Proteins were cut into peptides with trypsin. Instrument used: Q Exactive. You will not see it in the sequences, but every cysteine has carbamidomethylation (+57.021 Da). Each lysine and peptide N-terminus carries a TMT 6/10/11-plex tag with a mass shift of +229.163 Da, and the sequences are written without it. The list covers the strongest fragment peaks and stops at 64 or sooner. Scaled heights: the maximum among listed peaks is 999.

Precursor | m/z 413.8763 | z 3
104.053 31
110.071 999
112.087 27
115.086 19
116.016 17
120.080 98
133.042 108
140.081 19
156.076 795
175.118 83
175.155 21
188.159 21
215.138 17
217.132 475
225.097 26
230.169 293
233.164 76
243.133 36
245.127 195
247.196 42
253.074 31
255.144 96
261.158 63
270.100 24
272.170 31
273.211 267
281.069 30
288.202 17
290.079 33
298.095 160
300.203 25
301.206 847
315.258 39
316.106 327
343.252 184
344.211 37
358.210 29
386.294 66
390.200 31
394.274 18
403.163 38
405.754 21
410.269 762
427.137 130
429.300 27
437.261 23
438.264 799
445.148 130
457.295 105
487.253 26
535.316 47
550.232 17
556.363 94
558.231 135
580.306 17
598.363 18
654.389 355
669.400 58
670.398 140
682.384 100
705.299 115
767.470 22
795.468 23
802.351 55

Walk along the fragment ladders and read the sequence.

The 3+ precursor ion, m/z 413.8763, has neutral mass 1238.607 Da.

From a start of water plus a proton (19.018), the y ions read from the C-terminal end:
y1 156.076: +137.058 = H
y2 316.106: +160.030 = C(+57.02)
y3 445.148: +129.042 = E
y4 558.231: +113.083 = L/I
y5 705.299: +147.068 = F
y6 802.351: +97.052 = P
MH+ exceeds the last y ion by 437.26, corresponding to possibly A + H, after taking off the terminal +229.16

b series | from N-terminus | start H+ (1.007):
b1 301.206: +300.199 = A with the terminal +229.16
b2 438.264: +137.058 = H
b3 535.316: +97.052 = P
b4 682.384: +147.068 = F
b5 795.468: +113.084 = L/I
From the final b ion to the full peptide (MH+, water subtracted): 426.14 = unidentified residues

The peptide that matches is AHPFIECH, with a calculated mass of 1238.607 Da. Caveat: nothing in these steps tells L from I.

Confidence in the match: 99%
Interpreted peaks: [(156.076, "y1+"), (316.106, "y2+"), (445.148, "y3+"), (558.231, "y4+"), (705.299, "y5+"), (802.351, "y6+"), (301.206, "b1+"), (438.264, "b2+"), (535.316, "b3+"), (682.384, "b4+"), (795.468, "b5+"), (298.095, "y2-H2O+"), (427.137, "y3-H2O+"), (273.211, "a1+"), (410.269, "a2+"), (654.389, "a4+"), (767.470, "a5+"), (215.138, "internal IE-CO"), (217.132, "internal PF-CO"), (233.164, "internal FI-CO"), (243.133, "internal IE"), (245.127, "internal PF"), (261.158, "internal FI"), (290.079, "internal EC"), (358.210, "internal PFI"), (390.200, "internal FIE"), (403.163, "internal IEC"), (487.253, "internal PFIE"), (550.232, "internal FIEC"), (110.071, "H immonium"), (120.080, "F immonium"), (133.042, "C(cam) immonium"), (230.169, "cleaved tag")]